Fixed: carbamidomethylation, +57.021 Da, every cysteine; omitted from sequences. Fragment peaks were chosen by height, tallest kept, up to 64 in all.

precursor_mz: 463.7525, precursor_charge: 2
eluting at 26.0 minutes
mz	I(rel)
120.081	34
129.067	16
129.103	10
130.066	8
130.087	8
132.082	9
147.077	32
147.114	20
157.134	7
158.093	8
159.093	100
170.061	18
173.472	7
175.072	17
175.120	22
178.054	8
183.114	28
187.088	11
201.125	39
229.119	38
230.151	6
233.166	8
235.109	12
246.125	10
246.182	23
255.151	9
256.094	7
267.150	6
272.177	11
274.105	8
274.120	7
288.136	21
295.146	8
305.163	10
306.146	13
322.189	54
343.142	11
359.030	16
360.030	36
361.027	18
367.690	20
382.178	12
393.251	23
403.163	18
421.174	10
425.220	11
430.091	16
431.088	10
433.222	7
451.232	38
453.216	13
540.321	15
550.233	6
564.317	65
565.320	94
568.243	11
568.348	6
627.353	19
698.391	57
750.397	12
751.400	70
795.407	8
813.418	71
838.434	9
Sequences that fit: {"LDASFFVK": "99%"}
Theoretical neutral mass: 925.4909 Da
Intensity explained: 33%
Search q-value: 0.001
Neutral mass: 925.490 Da
Matched peaks: imm F = 120.081, y1-H2O = 129.103, y1-NH3 = 130.087, y1 = 147.114, a2 = 201.125, b2 = 229.119, y2 = 246.182, internal-DAS-H2O = 256.094, internal-DAS = 274.105, internal-ASF-H2O = 288.136, internal-ASF = 306.146, internal-SFF = 382.178, y3 = 393.251, internal-DASF = 421.174, internal-ASFF = 453.216, y4 = 540.321, y5 = 627.353, y6 = 698.391, y7-H2O = 795.407, y7 = 813.418

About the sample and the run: The sample is from Candidatus Kuenenia stuttgartensis. Sample conditions: run type: fraction series; strain: CSTR1; material: cell extract; extract: size exclusion fraction F4 (0.5 mL); fraction: F4. Proteolysis: trypsin. The fragmentation method was HCD, and the measurements were made on Orbitrap Fusion.